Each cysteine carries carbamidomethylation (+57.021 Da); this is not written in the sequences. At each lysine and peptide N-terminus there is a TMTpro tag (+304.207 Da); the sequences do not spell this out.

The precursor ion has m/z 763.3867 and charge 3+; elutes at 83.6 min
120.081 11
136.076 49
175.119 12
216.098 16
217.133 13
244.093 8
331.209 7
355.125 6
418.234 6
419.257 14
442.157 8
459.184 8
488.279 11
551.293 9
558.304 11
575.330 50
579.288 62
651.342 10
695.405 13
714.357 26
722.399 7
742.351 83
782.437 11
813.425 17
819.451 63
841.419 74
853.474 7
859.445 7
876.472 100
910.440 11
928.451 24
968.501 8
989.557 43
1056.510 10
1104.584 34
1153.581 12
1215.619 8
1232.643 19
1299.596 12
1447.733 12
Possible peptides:
1) NCYVSQQDLGPFPFGVR (99%)
Theoretical neutral mass: 2287.1380 Da
Precursor error: +0.1 ppm
Matched intensity: 88%
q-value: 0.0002
Source protein: Sphingomyelin phosphodiesterase 2 (Smpd2, Q9ET64)
Protein positions: 220-236
Taxon: Rattus norvegicus
Order taken from the database: P13-F14, G15-V16
Interpreted peaks:
m/z 175.119: y1 +R
m/z 331.209: y3 +GV
m/z 575.330: y5 +PF
m/z 722.399: y6 +F
m/z 819.451: y7 +P
m/z 876.472: y8 +G
m/z 989.557: y9 +L
m/z 1104.584: y10 +D
m/z 1232.643: y11 +Q
m/z 1447.733: y13 +SQ
m/z 419.257: b1 +N
m/z 579.288: b2 +C
m/z 742.351: b3 +Y
m/z 841.419: b4 +V
m/z 928.451: b5 +S
m/z 1056.510: b6 +Q
m/z 1299.596: b8 +QD
m/z 558.304: y5-NH3
m/z 859.445: y8-NH3
m/z 1215.619: y11-NH3
m/z 910.440: b5-H2O
m/z 551.293: a2
m/z 714.357: a3
m/z 813.425: a4
m/z 216.098: internal SQ
m/z 244.093: internal QD
m/z 459.184: internal SQQD
m/z 120.081: F immonium
m/z 136.076: Y immonium

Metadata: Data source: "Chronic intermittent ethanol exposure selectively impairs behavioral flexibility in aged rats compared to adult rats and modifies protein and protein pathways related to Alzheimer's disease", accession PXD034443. In terms of species, the sample is from Rattus norvegicus. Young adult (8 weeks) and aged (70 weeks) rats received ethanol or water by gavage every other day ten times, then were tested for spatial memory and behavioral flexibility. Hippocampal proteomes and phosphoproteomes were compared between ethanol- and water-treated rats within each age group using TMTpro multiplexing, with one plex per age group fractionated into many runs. Sample details: material: hippocampus; time: aged (70 weeks old at start); tmt mix: ethanol gavage and water gavage rats; fraction: 7. enzyme=trypsin. Acquired on Q Exactive HF.